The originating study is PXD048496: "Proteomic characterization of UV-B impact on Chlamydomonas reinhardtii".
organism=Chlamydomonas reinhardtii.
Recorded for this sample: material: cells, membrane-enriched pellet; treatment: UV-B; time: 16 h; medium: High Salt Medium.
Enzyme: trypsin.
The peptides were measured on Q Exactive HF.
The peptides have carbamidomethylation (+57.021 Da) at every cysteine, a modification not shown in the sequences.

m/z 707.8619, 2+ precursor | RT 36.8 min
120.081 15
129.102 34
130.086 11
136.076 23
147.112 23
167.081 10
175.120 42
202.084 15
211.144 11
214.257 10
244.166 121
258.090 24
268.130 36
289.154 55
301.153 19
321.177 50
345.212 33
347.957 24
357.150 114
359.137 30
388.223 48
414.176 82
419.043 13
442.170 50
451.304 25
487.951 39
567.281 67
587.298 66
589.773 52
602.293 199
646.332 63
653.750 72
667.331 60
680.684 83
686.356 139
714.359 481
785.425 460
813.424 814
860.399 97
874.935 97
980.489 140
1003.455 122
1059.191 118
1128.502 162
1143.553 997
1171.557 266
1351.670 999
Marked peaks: 147.112 y_1; 244.166 y_2; 345.212 y_3; 602.293 y_5; 587.298 y_10^2+; 357.150 b_3; 567.281 b_5; 714.359 b_6; 813.424 b_7; 1171.557 b_10; 129.102 y_1-H2O; 130.086 y_1-NH3; 686.356 a_6; 785.425 a_7; 1143.553 a_10; 359.137 internal PCT; 120.081 imm(F)
Interpretation: (+27.99)-GRDPLFVPCTPK
Estimated confidence: tentative, 55%
Neutral mass: 1413.709 Da